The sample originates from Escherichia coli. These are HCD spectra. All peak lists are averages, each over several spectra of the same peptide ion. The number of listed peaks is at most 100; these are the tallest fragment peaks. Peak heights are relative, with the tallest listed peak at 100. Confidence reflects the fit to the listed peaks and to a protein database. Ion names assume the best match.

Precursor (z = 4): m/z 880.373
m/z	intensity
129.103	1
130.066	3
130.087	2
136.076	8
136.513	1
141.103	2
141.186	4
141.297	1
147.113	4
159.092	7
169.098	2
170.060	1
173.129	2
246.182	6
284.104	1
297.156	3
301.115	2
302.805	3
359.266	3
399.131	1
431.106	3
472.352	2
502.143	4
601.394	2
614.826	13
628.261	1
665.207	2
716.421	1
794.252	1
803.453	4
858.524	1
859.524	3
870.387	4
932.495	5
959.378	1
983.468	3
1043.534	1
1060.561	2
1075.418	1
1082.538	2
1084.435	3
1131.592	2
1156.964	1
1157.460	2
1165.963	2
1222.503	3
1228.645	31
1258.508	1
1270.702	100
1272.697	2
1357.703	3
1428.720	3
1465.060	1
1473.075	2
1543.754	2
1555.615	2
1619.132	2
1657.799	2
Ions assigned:
* 147.113 = y1
* 246.182 = y2
* 359.266 = y3
* 472.352 = y4
* 601.394 = y5
* 716.421 = y6
* 803.453 = y7
* 932.495 = y8
* 1060.561 = y9
* 1131.592 = y10
* 1228.645 = y11
* 614.826 = y11++
* 1428.720 = y13
* 1543.754 = y14
* 1657.799 = y15
* 129.103 = y1-H2O
* 130.087 = y1-NH3
* 1043.534 = y9-NH3
* 297.156 = PAQ internal
* 301.115 = NDA internal
* 628.261 = PAQESD internal
* 136.076 = immonium Y
* 159.092 = immonium W
Suggested sequence: EDNGMYICPEC(cam)AYEWNDAEPAQESDELIVK (very strong)
Molecular formula: C150H220N36O56S3
Theoretical neutral mass: 3517.4636 Da
Matched intensity: 38%
Bonds covered: 14 of 29